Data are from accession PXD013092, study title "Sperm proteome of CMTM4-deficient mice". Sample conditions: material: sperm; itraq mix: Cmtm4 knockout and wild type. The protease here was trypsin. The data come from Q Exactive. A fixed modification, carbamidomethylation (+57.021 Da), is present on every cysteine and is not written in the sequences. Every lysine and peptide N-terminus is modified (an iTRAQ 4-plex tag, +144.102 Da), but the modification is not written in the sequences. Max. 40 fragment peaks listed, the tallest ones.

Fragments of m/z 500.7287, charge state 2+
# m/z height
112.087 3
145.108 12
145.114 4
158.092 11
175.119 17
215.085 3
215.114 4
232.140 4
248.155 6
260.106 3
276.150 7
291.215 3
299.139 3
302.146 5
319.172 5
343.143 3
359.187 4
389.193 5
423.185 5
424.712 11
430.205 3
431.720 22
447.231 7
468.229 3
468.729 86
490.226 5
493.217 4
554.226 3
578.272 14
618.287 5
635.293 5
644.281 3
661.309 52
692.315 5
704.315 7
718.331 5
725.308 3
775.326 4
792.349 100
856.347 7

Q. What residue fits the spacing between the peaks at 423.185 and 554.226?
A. The spacing comes out at 131.041. That corresponds to methionine (M), residue mass 131.040.

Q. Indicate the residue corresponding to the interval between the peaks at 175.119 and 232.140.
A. The distance between the peaks is 57.021, which fits the residue mass of glycine (G), 57.021.

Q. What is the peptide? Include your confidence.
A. MM[Oxidation]MQSGR
Probability correct: 0.99

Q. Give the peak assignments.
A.
mz,ion
175.12,y1
232.14,y2
319.17,y3
447.23,y4
578.27,y5
725.31,y6
276.15,b1
423.19,b2
554.23,b3
158.09,y1-NH3
215.11,y2-NH3
302.15,y3-NH3
430.21,y4-NH3
661.31,y6-CH4SO
359.19,b2-CH4SO
490.23,b3-CH4SO
618.29,b4-CH4SO
248.16,a1
468.73,precursor-CH4SO²⁺
112.09,Imm-R-NH3
145.11,tag ion

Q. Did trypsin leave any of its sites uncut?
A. There are none.

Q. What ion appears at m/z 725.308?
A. What appears at m/z 725.308 is y6, namely the last 6 residues (MMQSGR), charge 1+.

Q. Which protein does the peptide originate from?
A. ADP/ATP translocase 1 (Slc25a4, P48962), residues 238 to 244 (other genes whose proteins hold it: 1).